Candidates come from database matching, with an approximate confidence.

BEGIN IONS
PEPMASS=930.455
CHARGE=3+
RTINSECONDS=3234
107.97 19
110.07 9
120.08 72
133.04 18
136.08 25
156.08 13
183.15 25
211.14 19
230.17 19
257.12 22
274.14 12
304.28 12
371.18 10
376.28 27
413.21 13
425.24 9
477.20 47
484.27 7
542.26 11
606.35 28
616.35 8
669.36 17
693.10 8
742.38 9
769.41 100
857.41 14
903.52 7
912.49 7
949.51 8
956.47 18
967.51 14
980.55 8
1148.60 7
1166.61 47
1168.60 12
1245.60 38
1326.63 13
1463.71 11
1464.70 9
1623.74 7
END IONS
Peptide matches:
  [+229.1629]-YNVYPTYDFAC[+57.0215]PIVDSIEGVTH | 0.99
Mods: a TMT 6/10/11-plex tag on the N-terminus and carbamidomethylation on C11; Chemical formula: C125[13C]4H186N27[15N]O39S; Calculated mass: 2788.3257 Da; Bond coverage: 13 of 21; Precursor neutral mass: 2788.343 Da; Specificity: one end was not made by the enzyme; Order taken from the database: Y1-V3, P5-T6, Y7-D8, F9-A10, P12-I13, S16-I17, G19-V20
Fragment matches:
156.08 → y1
257.12 → y2
413.21 → y4
542.26 → y5
742.38 → y7
857.41 → y8
956.47 → y9
1166.61 → y11
1326.63 → y12
606.35 → b3
769.41 → b4
967.51 → b6
1245.60 → b8
1463.71 → b10
1623.74 → b11
1148.60 → y11-H2O
949.51 → b6-H2O
183.15 → internal PI-CO
211.14 → internal PI
371.18 → internal C[+57.0215]PI
425.24 → internal PIVD
477.20 → internal PTYD
110.07 → immonium H
120.08 → immonium F
133.04 → immonium C(cam)
136.08 → immonium Y
230.17 → whole tag

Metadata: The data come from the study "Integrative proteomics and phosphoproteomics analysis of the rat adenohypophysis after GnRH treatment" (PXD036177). Organism: Rattus norvegicus. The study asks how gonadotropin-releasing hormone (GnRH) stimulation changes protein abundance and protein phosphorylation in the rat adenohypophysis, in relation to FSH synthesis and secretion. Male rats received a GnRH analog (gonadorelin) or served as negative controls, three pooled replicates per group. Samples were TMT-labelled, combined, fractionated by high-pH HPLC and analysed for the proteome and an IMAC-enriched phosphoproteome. Recorded for this sample: material: adenohypophysis; multiplexed conditions: negative control and GnRH (gonadorelin) treated. The digest was prepared with trypsin. Instrument = Q Exactive HF; fragmentation = HCD.